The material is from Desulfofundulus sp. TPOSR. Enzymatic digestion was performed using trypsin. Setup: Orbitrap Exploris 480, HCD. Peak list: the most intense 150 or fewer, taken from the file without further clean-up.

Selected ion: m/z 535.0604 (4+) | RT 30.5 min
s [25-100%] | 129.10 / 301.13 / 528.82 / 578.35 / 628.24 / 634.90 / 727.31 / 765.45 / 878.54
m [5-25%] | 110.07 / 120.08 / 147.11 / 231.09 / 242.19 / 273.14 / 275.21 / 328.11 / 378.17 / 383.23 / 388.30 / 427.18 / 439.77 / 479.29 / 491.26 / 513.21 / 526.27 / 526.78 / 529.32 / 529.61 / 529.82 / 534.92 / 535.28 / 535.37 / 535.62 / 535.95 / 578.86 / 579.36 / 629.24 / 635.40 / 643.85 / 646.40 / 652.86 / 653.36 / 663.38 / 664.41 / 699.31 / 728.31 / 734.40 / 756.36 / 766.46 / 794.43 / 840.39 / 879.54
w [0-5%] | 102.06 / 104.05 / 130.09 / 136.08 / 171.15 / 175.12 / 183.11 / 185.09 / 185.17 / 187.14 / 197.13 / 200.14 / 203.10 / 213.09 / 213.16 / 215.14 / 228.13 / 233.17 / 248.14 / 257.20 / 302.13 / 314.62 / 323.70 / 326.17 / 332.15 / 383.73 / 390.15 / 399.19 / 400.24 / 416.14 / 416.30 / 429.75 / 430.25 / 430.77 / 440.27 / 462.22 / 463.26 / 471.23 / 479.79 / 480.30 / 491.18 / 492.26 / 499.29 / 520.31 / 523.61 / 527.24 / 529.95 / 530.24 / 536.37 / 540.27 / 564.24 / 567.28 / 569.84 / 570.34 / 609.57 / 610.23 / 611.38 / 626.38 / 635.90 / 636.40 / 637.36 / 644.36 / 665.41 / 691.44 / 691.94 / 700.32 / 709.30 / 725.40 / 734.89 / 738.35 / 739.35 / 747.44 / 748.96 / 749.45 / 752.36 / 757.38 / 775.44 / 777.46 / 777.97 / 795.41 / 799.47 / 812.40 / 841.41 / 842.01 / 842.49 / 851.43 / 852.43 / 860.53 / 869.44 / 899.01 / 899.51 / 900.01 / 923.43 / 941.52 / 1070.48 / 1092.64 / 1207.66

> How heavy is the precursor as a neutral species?
Mass (neutral) 2136.212 Da, computed as (m/z − 1.00728) × 4.

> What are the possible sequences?
QVINEGDILVALGRNEKLR
Assignment confidence: 0.99

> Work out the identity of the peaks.
y10^2 (578.35), y11^2 (634.90), y9^2 (528.82), y10^2 13C (578.86), y11^2 13C (635.40), y9^2 13C (529.32), b7 (756.36), y10^2 13C2 (579.36), y9^2 13C2 (529.82), b7-18 (738.35), E immonium (102.06), y12^2 (691.44), y1 (175.12), b8-18 (851.43), y3 (416.30), b8 (869.44), y14^2 (777.46), a2 (200.14), y11^2 13C2 (635.90), b7-18 13C (739.35), b2 (228.13), y14^2 13C (777.97), y10-17^2 (569.84), y12^2 13C (691.94), b8-18 13C (852.43), y11-17^2 (626.38), y16^2 13C (899.51), y17^3 (637.36), y10-17^2 13C (570.34), y11^2 13C3 (636.40), y13^2 (748.96), y9-17^2 (520.31), y16^2 13C2 (900.01), b5-17 (567.28), y16^2 (899.01)
Likely interfering peptide: HYPDDVLTEFIKK, charge 3, m/z 535.62; its peaks: y1 (147.11), y2 (275.21), b2 (301.13), b4 (513.21), b5 (628.24), y5 (664.41), b6 (727.31), y6 (765.45), b7 (840.39), y7 (878.54), b9 (1070.48), y9 (1092.64), y10 (1207.66)